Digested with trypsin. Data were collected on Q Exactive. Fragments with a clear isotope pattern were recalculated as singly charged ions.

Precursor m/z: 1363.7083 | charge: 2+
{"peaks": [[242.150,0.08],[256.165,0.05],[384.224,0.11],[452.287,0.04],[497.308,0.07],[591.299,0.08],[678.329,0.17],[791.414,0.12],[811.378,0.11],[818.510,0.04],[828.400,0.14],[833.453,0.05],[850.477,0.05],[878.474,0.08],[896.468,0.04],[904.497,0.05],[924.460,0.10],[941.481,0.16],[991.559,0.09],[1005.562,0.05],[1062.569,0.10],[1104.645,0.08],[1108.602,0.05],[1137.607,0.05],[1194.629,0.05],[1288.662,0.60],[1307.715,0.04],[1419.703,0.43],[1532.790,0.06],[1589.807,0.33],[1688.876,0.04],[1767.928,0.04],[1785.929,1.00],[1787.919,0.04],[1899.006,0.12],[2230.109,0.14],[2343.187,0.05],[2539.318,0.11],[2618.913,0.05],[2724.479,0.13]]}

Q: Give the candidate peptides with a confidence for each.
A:
1. AALQIGNC[+57.0215]LPVGIMPEGTIISSVEEK - 99%

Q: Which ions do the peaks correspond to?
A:
  242.150 int. LQ
  256.165 b3+
  384.224 b4+
  497.308 b5+
  591.299 y5+
  678.329 y6+
  791.414 y7+
  811.378 b8-NH3+
  828.400 b8+
  904.497 y8+
  924.460 b9-NH3+
  941.481 b9+
  1062.569 y10+
  1137.607 b11+
  1194.629 b12+
  1288.662 y12+
  1307.715 b13+
  1419.703 y13+
  1532.790 y14+
  1589.807 y15+
  1688.876 y16+
  1767.928 y17-H2O+
  1785.929 y17+
  1899.006 y18+
  2230.109 y21+
  2343.187 y22+

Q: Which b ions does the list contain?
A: b3, b4, b5, b8, b9, b11, b12 and b13.

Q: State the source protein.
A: Large ribosomal subunit protein uL2 (NEMVEDRAFT_v1g234970, A7S5T9), residues 94 to 119.

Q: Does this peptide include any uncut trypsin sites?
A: None present.

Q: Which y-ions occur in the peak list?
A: y5, y6, y7, y8, y10, y12, y13, y14, y15, y16, y17, y18, y21 and y22.